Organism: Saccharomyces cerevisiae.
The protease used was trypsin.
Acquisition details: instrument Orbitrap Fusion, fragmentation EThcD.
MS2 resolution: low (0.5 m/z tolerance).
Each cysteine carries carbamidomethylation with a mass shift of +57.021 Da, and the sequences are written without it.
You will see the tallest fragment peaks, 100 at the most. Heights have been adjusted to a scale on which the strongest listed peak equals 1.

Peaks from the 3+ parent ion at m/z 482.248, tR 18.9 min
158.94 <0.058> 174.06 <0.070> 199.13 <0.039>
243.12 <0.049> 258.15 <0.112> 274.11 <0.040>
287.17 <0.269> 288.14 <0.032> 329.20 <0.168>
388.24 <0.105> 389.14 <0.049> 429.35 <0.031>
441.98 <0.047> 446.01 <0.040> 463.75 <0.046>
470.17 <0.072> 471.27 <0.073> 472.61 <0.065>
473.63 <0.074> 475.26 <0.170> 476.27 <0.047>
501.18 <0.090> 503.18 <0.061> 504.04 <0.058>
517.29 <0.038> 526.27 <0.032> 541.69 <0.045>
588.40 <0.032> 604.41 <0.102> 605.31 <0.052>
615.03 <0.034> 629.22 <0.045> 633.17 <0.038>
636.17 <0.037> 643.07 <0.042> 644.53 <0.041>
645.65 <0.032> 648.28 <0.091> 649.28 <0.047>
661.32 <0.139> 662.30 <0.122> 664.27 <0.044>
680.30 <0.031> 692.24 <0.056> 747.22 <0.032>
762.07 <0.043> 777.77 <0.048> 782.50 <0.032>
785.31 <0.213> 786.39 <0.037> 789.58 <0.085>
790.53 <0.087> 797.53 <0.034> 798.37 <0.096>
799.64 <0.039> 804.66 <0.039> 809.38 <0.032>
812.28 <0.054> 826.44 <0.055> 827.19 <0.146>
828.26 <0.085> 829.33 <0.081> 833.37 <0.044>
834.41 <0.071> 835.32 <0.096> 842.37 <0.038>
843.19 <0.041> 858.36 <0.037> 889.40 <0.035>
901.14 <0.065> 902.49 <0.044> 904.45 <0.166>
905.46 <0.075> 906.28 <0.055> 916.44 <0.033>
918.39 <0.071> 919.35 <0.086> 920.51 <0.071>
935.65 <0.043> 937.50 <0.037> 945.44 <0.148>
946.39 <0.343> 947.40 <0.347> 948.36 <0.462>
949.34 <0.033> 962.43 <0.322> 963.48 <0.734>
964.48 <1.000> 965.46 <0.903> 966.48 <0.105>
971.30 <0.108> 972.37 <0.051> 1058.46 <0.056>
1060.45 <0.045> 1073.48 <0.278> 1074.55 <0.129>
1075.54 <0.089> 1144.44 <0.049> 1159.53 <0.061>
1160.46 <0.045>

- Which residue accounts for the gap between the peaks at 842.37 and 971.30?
  The step is 128.93; glutamate (E) has residue mass 129.04 and matches it.

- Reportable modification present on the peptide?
  The answer is no.

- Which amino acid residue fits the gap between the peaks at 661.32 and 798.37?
  The step is 137.05; histidine (H) has residue mass 137.06 and matches it.

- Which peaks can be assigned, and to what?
  y2 at 274.11, y4 at 517.29, y5 at 664.27, y7 at 858.36, z2 at 258.15, z4 at 501.18, z5 at 648.28, z6 at 785.31, z7 at 842.37, z8 at 971.30, z9 at 1058.46, z10 at 1159.53, c1 at 174.06, c2 at 287.17, c3 at 388.24, c4 at 475.26, c5 at 604.41, c6 at 661.32, c7 at 798.37, c8 at 945.44, c9 at 1073.48

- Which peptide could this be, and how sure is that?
  RITSEGHFQDVR
Assignment confidence: almost certain, 99%

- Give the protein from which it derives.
  NADPH-dependent diflavin oxidoreductase 1 (TAH18, Q12181), residues 236 to 247.

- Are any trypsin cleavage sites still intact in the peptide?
  Missed cleavage count: 1; located after R1.

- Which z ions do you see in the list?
  z2, z4, z5, z6, z7, z8, z9 and z10.

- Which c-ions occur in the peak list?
  c1, c2, c3, c4, c5, c6, c7, c8 and c9.